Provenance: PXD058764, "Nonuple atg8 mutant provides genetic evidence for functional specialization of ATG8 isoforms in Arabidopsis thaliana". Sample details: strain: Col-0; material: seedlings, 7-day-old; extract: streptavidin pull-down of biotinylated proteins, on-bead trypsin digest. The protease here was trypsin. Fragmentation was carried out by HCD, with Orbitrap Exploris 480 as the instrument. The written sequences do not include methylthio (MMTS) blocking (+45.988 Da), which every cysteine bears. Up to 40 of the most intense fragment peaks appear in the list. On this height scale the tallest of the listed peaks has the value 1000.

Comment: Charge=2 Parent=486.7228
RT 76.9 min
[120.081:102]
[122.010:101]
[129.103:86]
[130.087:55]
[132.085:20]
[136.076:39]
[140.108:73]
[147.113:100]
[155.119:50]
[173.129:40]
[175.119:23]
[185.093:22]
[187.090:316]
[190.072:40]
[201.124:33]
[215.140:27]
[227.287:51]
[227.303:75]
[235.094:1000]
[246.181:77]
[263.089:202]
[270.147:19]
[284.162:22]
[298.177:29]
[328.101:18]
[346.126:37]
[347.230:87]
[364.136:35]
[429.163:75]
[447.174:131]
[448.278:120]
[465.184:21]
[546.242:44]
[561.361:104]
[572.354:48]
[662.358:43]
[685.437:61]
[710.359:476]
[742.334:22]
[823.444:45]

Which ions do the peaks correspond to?
a1+ 122.010; y1-H2O+ 129.103; y1-NH3+ 130.087; y1+ 147.113; internal-TV-CO 173.129; internal-TV 201.124; internal-LT 215.140; a2+ 235.094; y2+ 246.181; b2+ 263.089; internal-CLT-H2O 346.126; y3+ 347.230; internal-CLT 364.136; y4+ 448.278; internal-CLTT 465.184; y5+ 561.361; y6+ 710.359; y7+ 823.444

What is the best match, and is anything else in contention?
#1 CLCLTTVK, high

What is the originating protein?
Large ribosomal subunit protein eL8z (RPL7AA, P49692), residues 192 to 199 (shared; other genes: 2).

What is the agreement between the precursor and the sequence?
Compared with the calculated m/z (486.7229), the error amounts to -0.2 ppm.

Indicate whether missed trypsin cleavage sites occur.
None present.

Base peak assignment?
The m/z 235.094 peak is a2+, meaning the first 2 residues (CL), charge 1+, minus CO.